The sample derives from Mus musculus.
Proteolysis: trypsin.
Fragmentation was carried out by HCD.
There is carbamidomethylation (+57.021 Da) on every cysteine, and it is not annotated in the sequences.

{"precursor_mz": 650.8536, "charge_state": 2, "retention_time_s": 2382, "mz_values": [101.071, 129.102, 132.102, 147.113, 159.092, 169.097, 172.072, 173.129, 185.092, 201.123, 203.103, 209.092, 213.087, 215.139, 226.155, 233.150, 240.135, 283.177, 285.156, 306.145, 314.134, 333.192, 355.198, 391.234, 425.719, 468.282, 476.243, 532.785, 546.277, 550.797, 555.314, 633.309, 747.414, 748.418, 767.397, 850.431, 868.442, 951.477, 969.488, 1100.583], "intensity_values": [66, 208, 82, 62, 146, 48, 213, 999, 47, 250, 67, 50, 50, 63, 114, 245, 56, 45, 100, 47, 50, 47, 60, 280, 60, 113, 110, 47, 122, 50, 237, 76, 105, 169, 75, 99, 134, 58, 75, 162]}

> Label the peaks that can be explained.
y(1) = 132.10 | y(2) = 233.15 | y(5) = 546.28 | y(6) = 633.31 | y(10) = 1100.58 | y(10) 2+ = 550.80 | b(2) = 201.12 | b(5) = 555.31 | y(2)-H2O = 215.14 | a(2) = 173.13 | int(SP) = 185.09 | int(TT) = 203.10 | int(PD) = 213.09 | int(PK) = 226.16 | int(PDT) = 314.13 | int(PKE) = 355.20 | int(PKEI) = 468.28

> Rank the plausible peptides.
TVPKEISPDTTL (0.99)

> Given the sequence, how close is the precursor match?
Calc. m/z 650.8534, error +0.3 ppm.

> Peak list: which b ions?
b2 and b5.